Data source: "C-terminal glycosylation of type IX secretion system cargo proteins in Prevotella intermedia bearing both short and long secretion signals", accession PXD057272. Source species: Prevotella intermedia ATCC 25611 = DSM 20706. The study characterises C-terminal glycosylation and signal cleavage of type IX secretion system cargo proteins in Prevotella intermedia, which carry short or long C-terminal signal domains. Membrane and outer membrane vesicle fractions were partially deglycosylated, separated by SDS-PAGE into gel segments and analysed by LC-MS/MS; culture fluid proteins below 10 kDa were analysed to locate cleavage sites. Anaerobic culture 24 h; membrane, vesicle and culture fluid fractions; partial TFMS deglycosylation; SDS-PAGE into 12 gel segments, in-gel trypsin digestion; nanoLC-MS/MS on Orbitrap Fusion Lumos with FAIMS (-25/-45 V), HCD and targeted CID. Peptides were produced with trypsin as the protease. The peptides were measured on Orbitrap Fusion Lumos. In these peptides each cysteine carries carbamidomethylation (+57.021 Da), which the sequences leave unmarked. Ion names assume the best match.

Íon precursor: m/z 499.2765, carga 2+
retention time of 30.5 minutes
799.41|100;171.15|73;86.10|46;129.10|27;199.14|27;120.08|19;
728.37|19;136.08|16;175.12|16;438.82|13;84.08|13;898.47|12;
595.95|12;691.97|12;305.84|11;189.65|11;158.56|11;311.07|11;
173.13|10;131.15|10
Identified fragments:
799.41,y(6)
171.15,a(2)
86.10,Imm-L/I
199.14,b(2)
728.37,y(5)
136.08,Imm-Y
175.12,y(1)
898.47,y(7)
Hits:
1) VVAYNIYR - 0.99
Elemental formula: C47H72N12O12; Theoretical neutral mass: 996.5393 Da; Precursor error: -0.8 ppm; Intensity explained: 66%; Bonds covered: 4 of 7; Taxon: Prevotella intermedia; Residues whose order the peaks leave open: Y4-Y7